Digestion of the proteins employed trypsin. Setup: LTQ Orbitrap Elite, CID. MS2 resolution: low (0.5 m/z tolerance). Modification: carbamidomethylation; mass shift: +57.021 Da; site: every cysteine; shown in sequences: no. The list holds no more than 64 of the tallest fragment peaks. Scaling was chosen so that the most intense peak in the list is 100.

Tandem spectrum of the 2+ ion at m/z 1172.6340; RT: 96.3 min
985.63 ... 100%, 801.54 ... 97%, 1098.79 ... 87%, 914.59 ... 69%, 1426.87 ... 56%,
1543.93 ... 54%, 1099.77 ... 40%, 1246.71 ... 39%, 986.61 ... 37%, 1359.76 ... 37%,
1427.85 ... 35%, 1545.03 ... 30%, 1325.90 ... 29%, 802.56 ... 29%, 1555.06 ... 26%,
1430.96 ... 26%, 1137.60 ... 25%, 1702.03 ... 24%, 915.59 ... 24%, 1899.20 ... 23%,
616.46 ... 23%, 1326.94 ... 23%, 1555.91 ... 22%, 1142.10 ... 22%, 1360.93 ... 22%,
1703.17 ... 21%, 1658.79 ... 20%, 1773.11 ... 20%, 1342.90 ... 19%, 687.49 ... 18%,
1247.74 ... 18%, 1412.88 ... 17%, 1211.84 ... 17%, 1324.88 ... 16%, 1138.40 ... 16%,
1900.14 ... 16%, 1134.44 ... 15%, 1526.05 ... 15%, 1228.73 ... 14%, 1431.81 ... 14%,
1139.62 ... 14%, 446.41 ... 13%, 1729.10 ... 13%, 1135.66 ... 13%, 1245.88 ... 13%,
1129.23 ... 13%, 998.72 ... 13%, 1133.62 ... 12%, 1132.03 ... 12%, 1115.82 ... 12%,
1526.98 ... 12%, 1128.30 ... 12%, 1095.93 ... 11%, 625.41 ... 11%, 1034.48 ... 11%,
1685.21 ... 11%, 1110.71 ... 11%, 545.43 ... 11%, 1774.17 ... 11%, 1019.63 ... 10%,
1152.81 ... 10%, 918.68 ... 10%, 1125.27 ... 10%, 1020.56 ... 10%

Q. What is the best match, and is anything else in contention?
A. TIEDIAFQTNILALNAAVEAAR (99%)

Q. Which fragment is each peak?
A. y10 at 985.63; y8 at 801.54; y11 at 1098.79; y9 at 914.59; y14 at 1426.87; b14 at 1543.93; y11 13C at 1099.77; b11 at 1246.71; y10 13C at 986.61; b12 at 1359.76; y14 13C at 1427.85; b14 13C at 1545.03; y13 at 1325.90; y8 13C at 802.56; y15 at 1555.06; b13 at 1430.96; y16 at 1702.03; y9 13C at 915.59; b18 at 1899.20; y6 at 616.46; y13 13C at 1326.94; y15 13C at 1555.91; b12 13C at 1360.93; y16 13C at 1703.17; y17 at 1773.11; y7 at 687.49; b11 13C at 1247.74; b13-H2O at 1412.88; y12 at 1211.84; b18 13C at 1900.14; b11-H2O at 1228.73; b13 13C at 1431.81; y4 at 446.41; b16 at 1729.10; b10 at 1133.62; b6-H2O at 625.41; y5 at 545.43; y17 13C at 1774.17; b9 at 1019.63; b8 at 918.68

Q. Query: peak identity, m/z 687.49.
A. The signal at m/z 687.49 corresponds to y7, namely the last 7 residues (AAVEAAR), charge 1+.

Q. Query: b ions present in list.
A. b8, b9, b10, b11, b12, b13, b14, b16 and b18.